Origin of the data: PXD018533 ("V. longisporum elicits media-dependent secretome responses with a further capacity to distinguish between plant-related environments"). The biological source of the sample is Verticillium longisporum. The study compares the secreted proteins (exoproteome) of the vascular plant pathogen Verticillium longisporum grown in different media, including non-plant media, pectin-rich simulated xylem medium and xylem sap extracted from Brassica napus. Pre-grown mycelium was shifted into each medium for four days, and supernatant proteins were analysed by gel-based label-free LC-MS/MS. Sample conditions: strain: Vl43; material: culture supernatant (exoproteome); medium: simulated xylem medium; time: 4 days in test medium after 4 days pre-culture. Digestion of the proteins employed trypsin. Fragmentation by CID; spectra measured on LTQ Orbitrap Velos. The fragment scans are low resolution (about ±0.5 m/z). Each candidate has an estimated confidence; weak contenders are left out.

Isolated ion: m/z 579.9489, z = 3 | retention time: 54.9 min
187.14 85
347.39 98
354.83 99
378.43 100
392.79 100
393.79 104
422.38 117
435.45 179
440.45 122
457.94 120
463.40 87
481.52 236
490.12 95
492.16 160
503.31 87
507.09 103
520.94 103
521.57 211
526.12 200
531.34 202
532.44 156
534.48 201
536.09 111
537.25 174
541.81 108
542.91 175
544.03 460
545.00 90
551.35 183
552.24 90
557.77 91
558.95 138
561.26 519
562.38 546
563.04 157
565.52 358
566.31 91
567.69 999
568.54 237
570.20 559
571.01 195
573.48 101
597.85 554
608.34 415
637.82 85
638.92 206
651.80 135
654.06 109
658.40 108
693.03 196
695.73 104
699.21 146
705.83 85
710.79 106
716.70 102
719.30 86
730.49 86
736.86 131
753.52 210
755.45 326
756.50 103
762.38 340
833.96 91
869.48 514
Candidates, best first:
1. TLDDVPDINFSSWTK (prob. 0.99)
Mods: none
Calculated mass: 1736.8257 Da
Mass error: -0.5 ppm
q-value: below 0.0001
Peak annotations: 435.45 (y7++ or b8++), 492.16 (y8++ or b9++), 503.31 (y4-H2O), 597.85 (y10++), 608.34 (y5), 755.45 (y6), 756.50 (y6 13C), 762.38 (y13++), 869.48 (y7 or b8)